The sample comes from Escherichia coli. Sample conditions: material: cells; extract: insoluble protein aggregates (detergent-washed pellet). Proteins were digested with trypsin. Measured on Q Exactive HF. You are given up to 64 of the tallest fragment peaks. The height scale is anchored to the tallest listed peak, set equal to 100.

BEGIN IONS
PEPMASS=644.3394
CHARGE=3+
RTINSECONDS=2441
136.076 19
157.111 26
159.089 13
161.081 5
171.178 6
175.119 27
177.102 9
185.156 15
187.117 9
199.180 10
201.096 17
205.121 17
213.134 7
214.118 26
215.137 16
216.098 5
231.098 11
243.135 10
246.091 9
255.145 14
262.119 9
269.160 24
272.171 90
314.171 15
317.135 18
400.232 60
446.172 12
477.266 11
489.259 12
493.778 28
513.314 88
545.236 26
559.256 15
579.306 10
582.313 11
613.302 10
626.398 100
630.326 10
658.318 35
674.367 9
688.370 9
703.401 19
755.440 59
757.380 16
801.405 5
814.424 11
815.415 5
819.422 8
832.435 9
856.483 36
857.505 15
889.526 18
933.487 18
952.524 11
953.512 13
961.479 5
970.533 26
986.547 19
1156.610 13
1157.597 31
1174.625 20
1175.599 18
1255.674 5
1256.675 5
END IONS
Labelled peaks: y1 = 175.119, y2 = 272.171, y3 = 400.232, y4 = 513.314, y5 = 626.398, y6 = 755.440, y7 = 856.483, y8 = 970.533, y10 = 1174.625, b3 = 214.118, b6 = 545.236, b7 = 658.318, b8 = 757.380, b9 = 814.424, b10 = 961.479, y2-NH3 = 255.145, y8-H2O = 952.524, y8-NH3 = 953.512, y10-H2O = 1156.610, y10-NH3 = 1157.597, y10-NH3++ = 579.306, y11-H2O = 1255.674, y11-NH3 = 1256.675, a7 = 630.326, a10 = 933.487, internal EI-CO = 215.137, internal NT = 216.098, internal TE = 231.098, internal EI = 243.135, internal GGM = 246.091, internal FN = 262.119, internal AEI = 314.171
Proposed peptide: VGGMAEIVGFNTELLQPR
Confidence: confident, 99%
Other contenders: none close
PTMs: none | Formula: C85H139N23O26S | Bond coverage: 13 of 17 | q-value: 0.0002 | Measured neutral mass: 1929.996 Da